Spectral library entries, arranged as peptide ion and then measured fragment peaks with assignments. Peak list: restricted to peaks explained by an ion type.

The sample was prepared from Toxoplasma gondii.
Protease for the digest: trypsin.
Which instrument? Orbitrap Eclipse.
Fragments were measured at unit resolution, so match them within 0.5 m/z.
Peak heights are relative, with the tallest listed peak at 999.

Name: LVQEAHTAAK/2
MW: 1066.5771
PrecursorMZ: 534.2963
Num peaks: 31
185.47 999 a2
213.39 331 b2
218.40 78 y2
289.45 57 y3
341.46 84 b3
390.46 136 y4
391.47 25 y4 M+1
419.40 389 y8-H2O²⁺
428.53 313 y8²⁺
452.35 28 b4-H2O
470.40 29 b4
478.12 375 y9²⁺
509.42 30 y5-H2O
510.38 37 y5-NH3
527.48 142 y5
528.49 38 y5 M+1
580.50 25 y6-H2O
581.45 50 y6-NH3
598.50 266 y6
599.50 86 y6 M+1
709.54 135 y7-H2O
727.54 408 y7
728.55 158 y7 M+1
837.70 171 y8-H2O
838.60 375 y8-NH3
839.57 150 y8-NH3 M+1
855.63 676 y8
856.58 330 y8 M+1
921.62 34 b9
954.64 80 y9
955.65 44 y9 M+1
Confidence in the match: 0.99

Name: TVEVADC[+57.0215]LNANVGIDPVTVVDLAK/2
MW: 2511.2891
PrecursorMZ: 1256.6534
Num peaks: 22
173.13 158 a2
201.07 300 b2
330.23 255 b3
429.33 176 b4
446.28 302 y4
482.25 160 b5-H2O
545.36 276 y5
615.29 154 b6
644.49 240 y6
745.50 307 y7
941.72 986 y9
942.84 361 y9 M+1
1056.76 668 y10
1057.80 181 y10 M+1
1073.50 167 b10
1169.74 182 y11
1226.86 999 y12
1227.85 489 y12 M+1
1439.98 300 y14
1441.04 167 y14 M+1
1510.91 213 y15
1511.95 148 y15 M+1
Confidence in the match: 0.99

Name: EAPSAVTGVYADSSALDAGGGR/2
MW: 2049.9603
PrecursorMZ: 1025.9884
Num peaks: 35
175.13 102 y1
346.27 129 y4
417.27 569 y5
418.23 99 y5 M+1
428.25 103 a5
438.25 426 b5-H2O
439.26 95 b5-H2O M+1
456.28 305 b5
532.30 165 y6
537.37 135 b6-H2O
555.36 157 b6
638.36 117 b7-H2O
645.40 112 y7
713.46 110 b8
716.44 124 y8
798.56 125 y17²⁺
803.57 148 y9
812.53 110 b9
890.57 505 y10
891.57 232 y10 M+1
926.34 201 y20²⁺
1005.60 346 y11
1006.59 159 y11 M+1
1076.62 450 y12
1077.55 264 y12 M+1
1239.74 999 y13
1240.70 782 y13 M+1
1338.74 237 y14
1339.81 175 y14 M+1
1395.79 601 y15
1396.82 474 y15 M+1
1496.79 884 y16
1497.81 709 y16 M+1
1595.91 226 y17
1596.89 187 y17 M+1
Confidence in the match: 0.99

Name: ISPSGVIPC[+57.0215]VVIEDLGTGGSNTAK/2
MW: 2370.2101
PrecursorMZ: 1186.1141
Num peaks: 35
357.18 149 a4
442.27 67 b5
513.36 163 a6
523.33 194 b6-H2O
541.35 572 b6
542.34 141 b6 M+1
577.35 45 y6
626.48 103 a7
634.42 107 y7
636.45 90 b7-H2O
654.46 225 b7
655.39 68 b7 M+1
735.41 76 y8
792.45 252 y9
793.55 52 y9 M+1
859.70 124 y17²⁺
905.59 190 y10
906.52 88 y10 M+1
1020.63 140 y11
1021.61 78 y11 M+1
1086.35 99 y22²⁺
1131.72 43 y12-H2O
1149.65 205 y12
1150.61 56 y12 M+1
1262.76 187 y13
1263.71 96 y13 M+1
1361.81 157 y14
1362.91 105 y14 M+1
1460.93 76 y15
1620.96 48 y16
1700.01 81 y17-H2O
1718.02 999 y17
1719.03 630 y17 M+1
1831.10 93 y18
1832.07 83 y18 M+1
Confidence in the match: 0.99

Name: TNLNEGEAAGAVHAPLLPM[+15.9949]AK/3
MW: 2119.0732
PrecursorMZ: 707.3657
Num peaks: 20
216.13 999 b2
218.17 122 y2
329.22 208 b3
462.36 509 y4
497.44 157 y9²⁺
555.41 187 b12-H2O²⁺ or b5-NH3
564.36 122 b12²⁺
611.15 212 y12²⁺
646.59 183 y13²⁺
682.11 225 y14²⁺
775.14 498 y16²⁺
785.57 483 y7
786.53 165 y7 M+1
839.75 279 y17²⁺
856.59 329 y8
857.78 170 y8 M+1
896.61 605 y18²⁺
953.42 371 y19²⁺
993.62 144 y9
1127.61 174 b12
Confidence in the match: 0.99

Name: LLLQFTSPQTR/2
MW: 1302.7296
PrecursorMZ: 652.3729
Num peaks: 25
120.08 85 Imm-F
157.08 69 y1-H2O
175.16 117 y1
199.19 572 a2
227.17 688 b2
276.23 81 y2
340.27 142 b3
345.23 70 y6²⁺
468.30 153 b4
501.30 339 y4
502.41 124 y4 M+1
530.57 68 y9-H2O²⁺
570.36 66 y5-H2O
588.39 293 y5
589.38 121 y5 M+1
643.51 77 p-H2O²⁺
689.44 569 y6
690.45 239 y6 M+1
836.49 999 y7
837.52 480 y7 M+1
947.56 110 y8-NH3
964.60 584 y8
965.53 332 y8 M+1
1077.70 240 y9
1078.70 200 y9 M+1
Confidence in the match: 0.99